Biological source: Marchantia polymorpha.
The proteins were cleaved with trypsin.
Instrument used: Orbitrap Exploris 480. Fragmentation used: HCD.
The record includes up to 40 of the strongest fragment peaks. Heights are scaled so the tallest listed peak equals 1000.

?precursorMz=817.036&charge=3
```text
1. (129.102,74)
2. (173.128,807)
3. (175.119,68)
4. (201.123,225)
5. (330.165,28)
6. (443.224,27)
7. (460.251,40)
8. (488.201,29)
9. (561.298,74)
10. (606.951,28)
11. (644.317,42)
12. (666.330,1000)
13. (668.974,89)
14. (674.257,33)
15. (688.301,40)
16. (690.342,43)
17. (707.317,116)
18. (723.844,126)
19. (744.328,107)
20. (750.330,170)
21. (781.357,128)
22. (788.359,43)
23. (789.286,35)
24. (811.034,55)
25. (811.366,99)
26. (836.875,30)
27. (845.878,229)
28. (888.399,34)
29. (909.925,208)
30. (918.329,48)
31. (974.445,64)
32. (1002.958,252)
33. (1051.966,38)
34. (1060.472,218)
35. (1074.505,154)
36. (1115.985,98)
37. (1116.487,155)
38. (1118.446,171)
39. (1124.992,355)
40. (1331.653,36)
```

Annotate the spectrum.
y1 +R	175.119
y4 +PST	460.251
y5 +T	561.298
y6 +E	690.342
y10	1074.505
y12 +TR	1331.653
y12(2+)	666.330
y13(2+) +D	723.844
y14(2+) +D	781.357
y15(2+) +E	845.878
y16(2+) +K	909.925
y17(2+) +E	974.445
y18(2+) +G	1002.958
y19(2+) +D	1060.472
y19(3+)	707.317
y20(2+) +E	1124.992
y20(3+)	750.330
b2 +SI	201.123
b3 +E	330.165
b8	888.399
b10 +DD	1118.446
b12(2+) +TR	688.301
y4-17	443.224
y15-18(2+)	836.875
y19-17(2+)	1051.966
y20-18(2+)	1115.985
y20-17(2+)	1116.487
a2	173.128
prec-18(3+)	811.034
prec-17(3+)	811.366
internal KEDD	488.201

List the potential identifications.
SIEDGEKEDDTRPASEETPSTR
Conf.: almost certain